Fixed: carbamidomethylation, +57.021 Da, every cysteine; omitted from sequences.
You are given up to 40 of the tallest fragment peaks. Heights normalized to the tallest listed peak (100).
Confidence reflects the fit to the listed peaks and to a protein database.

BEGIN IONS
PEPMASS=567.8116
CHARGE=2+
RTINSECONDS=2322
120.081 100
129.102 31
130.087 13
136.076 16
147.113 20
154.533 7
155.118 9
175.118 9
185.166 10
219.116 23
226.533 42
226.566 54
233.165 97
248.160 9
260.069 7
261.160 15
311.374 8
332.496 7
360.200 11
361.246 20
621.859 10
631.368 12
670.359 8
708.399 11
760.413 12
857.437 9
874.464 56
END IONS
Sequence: FINENGVLTK
Confidence: 99%
PTMs: none
Chemical formula: C51H83N13O16
Error: +0.5 ppm
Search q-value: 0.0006
Precursor neutral mass: 1133.609 Da
Stretches of unproven order: F1-I2, N5-V7
Matched peaks:
m/z 120.08: Imm-F
m/z 129.10: y1-H2O
m/z 130.09: y1-NH3
m/z 147.11: y1
m/z 233.17: a2
m/z 248.16: y2
m/z 261.16: b2
m/z 361.25: y3
m/z 631.37: y6
m/z 760.41: y7
m/z 857.44: y8-NH3
m/z 874.46: y8

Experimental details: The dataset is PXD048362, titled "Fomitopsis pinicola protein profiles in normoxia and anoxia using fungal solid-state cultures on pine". The sample under study is from Fomitopsis pinicola. Shotgun proteomics compared the brown-rot fungus Fomitopsis pinicola grown in solid-state culture on pine wood under normoxia (air) and anoxia (nitrogen). The aim was to characterise the molecular changes, including wood-degrading enzymes, induced by each atmosphere. Digestion protease: trypsin. Instrument = Orbitrap Exploris 480.